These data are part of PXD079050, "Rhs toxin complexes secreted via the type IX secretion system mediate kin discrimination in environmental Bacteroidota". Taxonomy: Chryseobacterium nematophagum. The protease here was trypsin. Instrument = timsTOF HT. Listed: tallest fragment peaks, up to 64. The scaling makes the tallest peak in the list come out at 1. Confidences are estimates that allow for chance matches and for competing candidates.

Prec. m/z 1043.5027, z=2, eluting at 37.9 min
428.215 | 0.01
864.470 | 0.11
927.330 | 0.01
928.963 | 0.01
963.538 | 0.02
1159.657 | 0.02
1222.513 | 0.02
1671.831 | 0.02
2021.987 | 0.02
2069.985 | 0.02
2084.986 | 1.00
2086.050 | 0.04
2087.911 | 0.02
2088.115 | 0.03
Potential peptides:
1) NDWGGSM[Oxidation]YPVVPGHEIVGR: tentative
Explained peaks:
- y8, 864.470
- b8, 927.330
- y17++, 928.963
- y9, 963.538
- y11, 1159.657
- b11, 1222.513